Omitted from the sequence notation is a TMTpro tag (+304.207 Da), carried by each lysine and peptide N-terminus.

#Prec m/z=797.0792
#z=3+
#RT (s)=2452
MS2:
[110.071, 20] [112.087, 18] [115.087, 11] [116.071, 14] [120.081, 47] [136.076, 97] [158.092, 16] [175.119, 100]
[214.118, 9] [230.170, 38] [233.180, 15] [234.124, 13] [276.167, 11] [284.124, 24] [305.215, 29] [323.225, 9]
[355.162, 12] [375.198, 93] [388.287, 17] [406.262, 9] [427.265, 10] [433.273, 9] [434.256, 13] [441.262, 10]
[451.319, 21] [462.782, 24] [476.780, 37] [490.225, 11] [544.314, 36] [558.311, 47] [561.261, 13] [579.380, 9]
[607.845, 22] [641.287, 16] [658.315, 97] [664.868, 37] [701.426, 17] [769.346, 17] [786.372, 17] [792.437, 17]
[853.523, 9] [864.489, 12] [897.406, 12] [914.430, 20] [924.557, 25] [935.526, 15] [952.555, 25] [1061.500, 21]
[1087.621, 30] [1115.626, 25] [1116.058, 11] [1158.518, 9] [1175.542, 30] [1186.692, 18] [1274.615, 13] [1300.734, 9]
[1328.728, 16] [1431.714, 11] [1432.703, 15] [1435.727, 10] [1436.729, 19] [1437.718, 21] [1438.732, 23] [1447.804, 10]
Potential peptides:
1. RSLGYAYVNFQQPADAER, probability 0.99
Modifications: only the fixed ones; Molecular formula: C100[13C]7H162N28[15N]2O32; Calculated monoisotopic mass: 2388.2147 Da; Share of listed intensity explained: 70%; Cleavages seen: 12 of 17; Measured neutral mass: 2388.216 Da
Annotated peaks: 112.087 [immonium R-NH3] | 120.081 [immonium F] | 136.076 [immonium Y] | 158.092 [y1-NH3] | 175.119 [y1] | 214.118 [int(VN)] | 284.124 [int(PAD)] | 305.215 [tag ion] | 355.162 [int(PADA)] | 375.198 [y3] | 441.262 [b5^2] | 476.780 [b6^2] | 490.225 [y4] | 558.311 [b7^2] | 561.261 [y5] | 607.845 [b8^2] | 641.287 [y6-NH3] | 658.315 [y6] | 664.868 [b9^2] | 701.426 [b4-NH3] | 769.346 [y7-NH3] | 786.372 [y7] | 864.489 [b5-NH3] | 897.406 [y8-NH3] | 914.430 [y8] | 924.557 [a6] | 935.526 [b6-NH3] | 952.555 [b6] | 1061.500 [y9] | 1087.621 [a7] | 1115.626 [b7] | 1158.518 [y10-NH3] | 1175.542 [y10] | 1274.615 [y11] | 1300.734 [a9] | 1328.728 [b9]

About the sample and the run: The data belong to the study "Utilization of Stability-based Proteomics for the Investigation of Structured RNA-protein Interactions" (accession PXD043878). Source species: Homo sapiens. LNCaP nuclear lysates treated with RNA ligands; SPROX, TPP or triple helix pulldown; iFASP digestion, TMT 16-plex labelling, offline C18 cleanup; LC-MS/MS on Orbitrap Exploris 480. Conditions of this sample: strain: LNCaP; material: nuclear lysate. Enzyme used for proteolysis: trypsin. Spectra from Orbitrap Exploris 480, fragmentation method HCD.